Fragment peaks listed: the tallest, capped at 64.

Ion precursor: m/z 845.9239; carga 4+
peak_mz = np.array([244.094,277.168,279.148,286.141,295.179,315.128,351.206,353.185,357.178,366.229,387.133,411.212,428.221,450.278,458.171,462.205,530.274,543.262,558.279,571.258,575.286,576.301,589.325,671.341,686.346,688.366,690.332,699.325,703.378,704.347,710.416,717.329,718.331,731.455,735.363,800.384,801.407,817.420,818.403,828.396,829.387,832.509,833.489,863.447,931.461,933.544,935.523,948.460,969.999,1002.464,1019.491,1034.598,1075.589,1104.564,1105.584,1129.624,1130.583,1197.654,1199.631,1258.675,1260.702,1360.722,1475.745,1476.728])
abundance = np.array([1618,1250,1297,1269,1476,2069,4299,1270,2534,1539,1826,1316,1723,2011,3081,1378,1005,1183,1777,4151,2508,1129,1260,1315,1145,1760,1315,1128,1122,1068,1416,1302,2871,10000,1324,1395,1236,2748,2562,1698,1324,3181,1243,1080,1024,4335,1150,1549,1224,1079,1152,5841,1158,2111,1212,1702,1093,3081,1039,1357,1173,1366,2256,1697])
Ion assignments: 351.206 -> y3; 450.278 -> y4; 731.455 -> y7; 366.229 -> y7^2+; 832.509 -> y8; 933.544 -> y9; 1034.598 -> y10; 1197.654 -> y11; 1360.722 -> y12; 1475.745 -> y13; 357.178 -> b3; 428.221 -> b4; 575.286 -> b5; 688.366 -> b6; 817.420 -> b7; 948.460 -> b8; 1019.491 -> b9; 671.341 -> b6-17; 800.384 -> b7-17; 1002.464 -> b9-17; 244.094 -> NE internal; 286.141 -> AVD internal; 462.205 -> NEAF internal
Rank 1: INEAFIEMATTEDAQAAVDYYTTTPALVFGK
ID confidence: very strong, 99%
Chemical formula: C152H230N34O51S | Calculated mass: 3379.6170 Da | Matched intensity: 49% | Bond coverage: 16 of 30 | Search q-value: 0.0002 | Source protein: Matrin-3 (MATR3, P43243) | Location: 434-464 | Observed mass: 3379.666 Da

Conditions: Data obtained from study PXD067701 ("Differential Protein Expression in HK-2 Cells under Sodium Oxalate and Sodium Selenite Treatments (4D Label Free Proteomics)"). Sample: Homo sapiens. Conditions of this sample: strain: HK-2; material: cells. The proteins had been digested by trypsin. Instrument used: Q Exactive. Fragmentation used: HCD.